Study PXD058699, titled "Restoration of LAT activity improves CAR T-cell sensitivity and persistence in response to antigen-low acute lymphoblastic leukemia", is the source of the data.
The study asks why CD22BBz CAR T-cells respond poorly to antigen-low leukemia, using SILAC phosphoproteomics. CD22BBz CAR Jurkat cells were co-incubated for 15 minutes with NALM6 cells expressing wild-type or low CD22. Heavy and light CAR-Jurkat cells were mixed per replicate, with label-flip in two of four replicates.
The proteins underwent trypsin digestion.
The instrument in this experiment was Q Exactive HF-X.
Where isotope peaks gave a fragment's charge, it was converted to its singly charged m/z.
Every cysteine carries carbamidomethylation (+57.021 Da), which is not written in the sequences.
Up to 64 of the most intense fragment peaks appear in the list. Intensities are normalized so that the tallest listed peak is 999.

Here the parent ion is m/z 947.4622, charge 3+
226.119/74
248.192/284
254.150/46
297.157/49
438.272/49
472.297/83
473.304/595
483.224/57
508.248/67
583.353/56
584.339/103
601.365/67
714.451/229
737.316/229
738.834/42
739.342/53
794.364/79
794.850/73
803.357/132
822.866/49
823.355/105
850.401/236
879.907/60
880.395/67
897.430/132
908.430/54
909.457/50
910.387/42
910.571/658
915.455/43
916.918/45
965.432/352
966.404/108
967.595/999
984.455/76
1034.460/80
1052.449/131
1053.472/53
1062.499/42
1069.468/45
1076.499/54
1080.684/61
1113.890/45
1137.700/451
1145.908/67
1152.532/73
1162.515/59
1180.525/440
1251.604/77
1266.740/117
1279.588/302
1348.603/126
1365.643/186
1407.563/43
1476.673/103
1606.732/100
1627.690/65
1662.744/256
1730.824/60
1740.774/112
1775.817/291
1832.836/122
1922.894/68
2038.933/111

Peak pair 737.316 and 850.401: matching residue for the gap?
The peaks are 113.085 apart, matching leucine or isoleucine (L/I) with residue mass 113.084.

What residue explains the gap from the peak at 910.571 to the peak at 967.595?
Gap 57.024: glycine (G), residue mass 57.021.

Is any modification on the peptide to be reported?
Yes, a heavy SILAC label on R2, phosphorylation on S12 and a SILAC label on K25.

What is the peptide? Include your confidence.
TR(+6)EDNDLDSQVS(ph)QEGLGPVLQPQPK(+4)
Confidence: 0.99

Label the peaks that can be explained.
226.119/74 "QP internal"
248.192/284 "y2"
254.150/46 "GPV internal"
297.157/49 "unknown"
438.272/49 "PVLQ internal"
472.297/83 "unknown"
473.304/595 "y4"
483.224/57 "b8(2+)"
508.248/67 "b4"
583.353/56 "unknown"
584.339/103 "y5-NH3"
601.365/67 "y5"
714.451/229 "y6"
737.316/229 "b6"
738.834/42 "b13-H3PO4(2+)"
739.342/53 "b13-H3PO4(2+) M+1"
794.364/79 "unknown"
794.850/73 "unknown"
803.357/132 "b14-H3PO4(2+)"
822.866/49 "unknown"
823.355/105 "unknown"
850.401/236 "b7"
879.907/60 "unknown"
880.395/67 "unknown"
897.430/132 "unknown"
908.430/54 "unknown"
909.457/50 "unknown"
910.387/42 "unknown"
910.571/658 "y8"
915.455/43 "unknown"
916.918/45 "b17-H3PO4(2+)"
965.432/352 "b8"
966.404/108 "unknown"
967.595/999 "y9"
984.455/76 "unknown"
1034.460/80 "b9-H2O"
1052.449/131 "unknown"
1053.472/53 "unknown"
1062.499/42 "unknown"
1069.468/45 "unknown"
1076.499/54 "unknown"
1080.684/61 "y10"
1113.890/45 "unknown"
1137.700/451 "y11"
1145.908/67 "unknown"
1152.532/73 "a10"
1162.515/59 "b10-H2O"
1180.525/440 "b10"
1251.604/77 "a11"
1266.740/117 "y12"
1279.588/302 "b11"
1348.603/126 "b12-H3PO4"
1365.643/186 "unknown"
1407.563/43 "unknown"
1476.673/103 "b13-H3PO4"
1606.732/100 "unknown"
1627.690/65 "unknown"
1662.744/256 "b15-H3PO4"
1730.824/60 "unknown"
1740.774/112 "unknown"
1775.817/291 "b16-H3PO4"
1832.836/122 "b17-H3PO4"
1922.894/68 "unknown"
2038.933/111 "unknown"